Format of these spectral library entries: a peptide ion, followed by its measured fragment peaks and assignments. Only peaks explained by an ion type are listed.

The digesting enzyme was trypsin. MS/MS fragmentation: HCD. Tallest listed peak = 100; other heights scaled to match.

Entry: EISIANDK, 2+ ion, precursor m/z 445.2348
147.1127 12 y1
157.1333 17 internal-IA-CO
173.1283 44 internal-IS-CO
185.1282 7 internal-IA
186.0869 5 internal-AN
201.1228 15 internal-IS
215.1385 68 a2
225.1225 9 b2-H2O
243.1339 5 b2
244.1308 4 y2-H2O
262.1394 23 y2
272.1599 4 internal-SIA
301.1129 11 internal-AND
312.1537 11 b3-H2O
359.1534 11 y3-NH3
376.1815 22 y3
386.2008 3 internal-SIAN
429.2084 2 y4-H2O
430.1919 9 y4-NH3
447.2188 100 y4
560.3035 19 y5
629.3259 3 y6-H2O
630.3134 2 y6-NH3
647.3348 72 y6
Estimated confidence: near certain, 99%

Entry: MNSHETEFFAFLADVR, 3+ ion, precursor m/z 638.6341
175.1189 17 y1
191.1178 4 internal-FA-CO
219.1120 6 internal-FA
233.1642 17 internal-FL-CO
261.1596 13 internal-FL
274.1871 100 y2
460.2505 36 y4
573.3354 42 y5
599.2226 10 b5
700.2713 10 b6
720.4025 55 y6
791.4456 33 y7
811.2982 5 b7-H2O
829.3142 28 b7
938.5029 10 y8
958.3724 5 b8-H2O
976.3832 31 b8
1123.4537 14 b9
1194.4766 6 b10
Estimated confidence: near certain, 99%

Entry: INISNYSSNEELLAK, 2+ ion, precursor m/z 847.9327
147.1125 5 y1
200.1393 26 a2
202.0823 4 internal-SN
211.1068 6 b2-NH3
218.1489 8 y2
228.1340 100 b2
315.1684 4 internal-NIS
331.2341 9 y3
341.2184 14 b3
444.3187 5 y4
903.4777 16 y8
990.5160 50 y9
1153.5745 19 y10
1154.5811 20 y10 M+1
1267.6080 17 y11
1354.6521 42 y12
Estimated confidence: near certain, 99%

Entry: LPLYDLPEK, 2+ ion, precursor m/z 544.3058
147.1129 17 y1
183.1493 84 a2
199.1070 3 internal-PE-CO
211.1439 51 b2
227.1024 13 internal-PE
258.1464 4 y2-H2O
276.1555 3 y2
324.2284 3 b3
340.1860 3 internal-LPE
355.1976 10 y3-H2O
373.2080 100 y3
392.1815 17 internal-LYD
486.2921 44 y4
487.7631 52 y8++
489.2342 27 internal-PLYD
574.3262 11 a5
601.3212 20 y5
602.3168 21 b5
764.3801 88 y6
877.4654 59 y7
974.5226 24 y8
Estimated confidence: near certain, 99%